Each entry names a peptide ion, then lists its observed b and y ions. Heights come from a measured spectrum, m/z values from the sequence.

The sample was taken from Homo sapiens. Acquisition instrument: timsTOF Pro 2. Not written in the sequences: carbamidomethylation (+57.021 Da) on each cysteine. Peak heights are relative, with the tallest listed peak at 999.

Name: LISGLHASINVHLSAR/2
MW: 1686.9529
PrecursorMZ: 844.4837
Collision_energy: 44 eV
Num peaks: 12
333.188 899 y3
371.229 555 b4
446.272 677 y4
621.372 544 b6
682.399 977 y6
692.409 411 b7
779.441 455 b8
796.442 577 y7
892.525 943 b9
909.526 666 y8
996.559 999 y9
1574.876 100 y15

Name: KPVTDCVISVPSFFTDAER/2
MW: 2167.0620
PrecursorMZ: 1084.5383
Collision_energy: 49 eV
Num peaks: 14
325.223 805 b3
375.199 999 y3
490.226 527 y4
541.298 666 b5
701.329 596 b6
800.397 821 b7
913.481 480 b8
972.442 410 y8
1000.513 364 b9
1069.495 403 y9
1099.582 139 b10
1168.563 604 y10
1255.595 240 y11
1627.778 457 y14

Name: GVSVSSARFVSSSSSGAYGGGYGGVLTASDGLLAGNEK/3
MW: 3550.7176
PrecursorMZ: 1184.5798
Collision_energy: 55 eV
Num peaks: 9
447.220 449 y4
495.772 92 b10++
631.341 622 y6
801.446 887 y8
916.473 479 y9
1074.543 999 y11
1082.998 938 b24++
1288.674 102 y13
1444.764 724 y15